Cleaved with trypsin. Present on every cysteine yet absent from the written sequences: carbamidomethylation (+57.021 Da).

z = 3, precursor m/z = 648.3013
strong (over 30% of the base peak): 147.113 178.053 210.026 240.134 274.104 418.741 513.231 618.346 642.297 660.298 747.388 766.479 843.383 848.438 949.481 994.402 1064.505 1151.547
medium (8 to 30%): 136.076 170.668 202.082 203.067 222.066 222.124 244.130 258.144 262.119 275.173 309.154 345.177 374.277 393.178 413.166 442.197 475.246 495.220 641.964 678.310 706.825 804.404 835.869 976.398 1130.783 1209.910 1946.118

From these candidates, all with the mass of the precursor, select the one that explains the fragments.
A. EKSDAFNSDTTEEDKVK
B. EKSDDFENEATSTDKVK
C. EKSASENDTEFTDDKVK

Candidate A. Matched b and y ions by option: 15 for A, 5 for B and 5 for C.

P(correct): 99%
Peaks accounted for: y1 147.113, y3 374.277, y5 618.346, y6 747.388, y7 848.438, y8 949.481, y8(2+) 475.246, y9 1064.505, y10 1151.547, y12(2+) 706.825, y15(2+) 843.383, b2 258.144, b3 345.177, b6 678.310, b9 994.402, b2-H2O 240.134, b4-H2O 442.197, b5-H2O 513.231, b6-H2O 660.298, b9-H2O 976.398, precursor-H2O(3+) 642.297, internal NS 202.082, internal SD 203.067, internal DK 244.130, internal FN 262.119, internal SDA 274.104